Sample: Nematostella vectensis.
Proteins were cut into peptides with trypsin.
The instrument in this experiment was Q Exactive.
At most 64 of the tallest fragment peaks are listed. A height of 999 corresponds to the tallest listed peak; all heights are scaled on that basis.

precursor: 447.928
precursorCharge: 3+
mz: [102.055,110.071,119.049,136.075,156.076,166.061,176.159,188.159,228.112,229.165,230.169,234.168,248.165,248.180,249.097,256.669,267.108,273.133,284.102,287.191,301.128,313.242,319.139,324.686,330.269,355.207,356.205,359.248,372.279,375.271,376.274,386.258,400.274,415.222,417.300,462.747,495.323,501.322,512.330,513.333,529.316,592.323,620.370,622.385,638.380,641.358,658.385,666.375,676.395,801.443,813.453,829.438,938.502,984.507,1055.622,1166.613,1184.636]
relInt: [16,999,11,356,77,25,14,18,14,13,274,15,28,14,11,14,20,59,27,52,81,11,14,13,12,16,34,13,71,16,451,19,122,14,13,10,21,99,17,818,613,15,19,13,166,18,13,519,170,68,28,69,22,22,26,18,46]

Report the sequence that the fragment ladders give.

From precursor m/z 447.928 and charge 3+, the neutral mass comes to 1340.762 Da.

y series, reading in from the C-terminus, initial value water plus a proton (19.018):
y1 376.274: +357.256 = K(+229.16)
y2 513.333: +137.059 = H
y3 676.395: +163.062 = Y
y4 813.453: +137.058 = H
Spacing between the final y ion and MH+: 528.32 = a gap that fits L/I + W, after taking off the terminal +229.16 (order open)

b ladder as read from the N-terminus, with a proton (1.007) as the base:
b1 287.191: +286.184 = G with the terminal +229.16
b2 400.274: +113.083 = L/I
b3 529.316: +129.042 = E
b4 666.375: +137.059 = H
b5 829.438: +163.063 = Y
Last b -> MH+ - H2O (whole peptide): 494.32 = a gap that fits H + K(+229.16) (order open)

Answer: the peptide is [+229.1629]-GIEHYHK[+229.1629], with calculated mass 1340.761 Da. Caveat: nothing in these steps tells L from I.

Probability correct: 99%
Explained peaks: Imm-H 110.071; y2 513.333; b3 529.316; b4 666.375; y1 376.274; Imm-Y 136.075; whole tag 230.169; y3 676.395; a4 638.380; b2 400.274; a3 501.322; int(HY) 301.128; a2 372.279; b5 829.438; a5 801.443; int(HY-CO) 273.133; b1 287.191; y4 813.453; y2-H2O 495.323; int(EH) 267.108; Imm-E 102.055; b5^2+ 415.222; b4-H2O^2+ 324.686; y1-NH3 359.248; y3-H2O 658.385; int(EH-H2O) 249.097; y5-H2O^2+ 462.747